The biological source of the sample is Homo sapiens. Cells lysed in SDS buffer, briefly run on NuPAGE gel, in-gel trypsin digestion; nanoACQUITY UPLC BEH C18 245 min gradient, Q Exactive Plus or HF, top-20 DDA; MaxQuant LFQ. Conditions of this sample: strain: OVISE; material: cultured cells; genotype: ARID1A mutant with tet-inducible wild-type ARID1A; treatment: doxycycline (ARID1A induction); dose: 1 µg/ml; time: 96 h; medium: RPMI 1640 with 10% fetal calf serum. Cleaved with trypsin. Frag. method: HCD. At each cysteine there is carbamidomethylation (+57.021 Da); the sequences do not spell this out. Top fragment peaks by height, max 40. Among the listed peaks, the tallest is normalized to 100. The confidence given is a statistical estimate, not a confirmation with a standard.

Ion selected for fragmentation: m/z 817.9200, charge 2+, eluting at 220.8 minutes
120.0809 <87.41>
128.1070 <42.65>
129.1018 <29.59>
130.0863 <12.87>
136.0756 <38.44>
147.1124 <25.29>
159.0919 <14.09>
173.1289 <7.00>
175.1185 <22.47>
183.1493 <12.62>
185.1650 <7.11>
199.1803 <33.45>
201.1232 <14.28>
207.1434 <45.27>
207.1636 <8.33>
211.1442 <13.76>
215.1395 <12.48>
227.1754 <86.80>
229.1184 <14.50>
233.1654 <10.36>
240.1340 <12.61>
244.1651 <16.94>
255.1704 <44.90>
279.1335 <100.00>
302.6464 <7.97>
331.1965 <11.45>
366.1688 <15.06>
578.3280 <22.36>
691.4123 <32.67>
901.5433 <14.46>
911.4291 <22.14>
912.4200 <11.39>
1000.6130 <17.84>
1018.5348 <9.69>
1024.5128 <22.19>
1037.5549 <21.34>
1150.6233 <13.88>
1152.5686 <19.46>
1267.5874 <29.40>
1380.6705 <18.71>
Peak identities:
120.0809,immonium F
128.1070,a1
129.1018,y1-H2O
130.0863,y1-NH3
147.1124,y1
201.1232,internal-ID-CO
227.1754,a2
229.1184,internal-ID
244.1651,y2
255.1704,b2
331.1965,y3
911.4291,y8
1024.5128,y9
1152.5686,y10
1267.5874,y11
1380.6705,y12
Proposed peptides:
#1 [+42.0106]-LVIDQIDNGFFSPK (confidence 0.99)
Modifications: acetylation on the N-terminus; Precursor mass error: -5.9 ppm; Intensity explained: 50%; Backbone bonds with an ion: 8 of 13; Species: Homo sapiens; Observed mass: 1633.825 Da; Residues the ladder does not order: L1-V2, D7-F11